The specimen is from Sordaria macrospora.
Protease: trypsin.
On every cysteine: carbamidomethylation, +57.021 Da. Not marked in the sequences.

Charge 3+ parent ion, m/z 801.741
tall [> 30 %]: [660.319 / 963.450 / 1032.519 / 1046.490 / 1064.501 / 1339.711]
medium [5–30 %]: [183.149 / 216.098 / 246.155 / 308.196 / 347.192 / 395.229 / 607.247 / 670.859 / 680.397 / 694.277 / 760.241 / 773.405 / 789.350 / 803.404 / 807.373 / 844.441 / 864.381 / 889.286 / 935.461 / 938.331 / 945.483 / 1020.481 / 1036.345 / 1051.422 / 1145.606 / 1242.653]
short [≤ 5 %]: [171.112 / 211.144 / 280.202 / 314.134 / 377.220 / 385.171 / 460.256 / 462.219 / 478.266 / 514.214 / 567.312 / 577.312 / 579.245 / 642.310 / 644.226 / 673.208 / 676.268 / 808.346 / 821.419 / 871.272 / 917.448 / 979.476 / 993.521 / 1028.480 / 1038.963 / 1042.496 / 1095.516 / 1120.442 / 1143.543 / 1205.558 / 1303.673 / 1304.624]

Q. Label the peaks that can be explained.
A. y3 (347.192), y4 (462.219), y6 (660.319), y7 (773.405), y8 (844.441), y9 (945.483), y10 (1032.519), y11 (1145.606), y12 (1242.653), y13 (1339.711), b5 (607.247), b6 (694.277), b8 (864.381), b9 (963.450), b10 (1064.501), y6-H2O (642.310), b6-H2O (676.268), b7-H2O (789.350), b10-H2O (1046.490), b11-H2O (1143.543), a2 (216.098), a9 (935.461), LG internal (171.112), PI-CO internal (183.149), PI internal (211.144), PPI internal (308.196), PTD internal (314.134), PTDA internal (385.171), VTPP internal (395.229), PTDAE internal (514.214), PPISTA internal (567.312)

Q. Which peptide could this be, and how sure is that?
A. [Acetyl]-SNPEHSLGVTPPISTALPTDAEK [very high]

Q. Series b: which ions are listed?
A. b5, b6, b8, b9 and b10.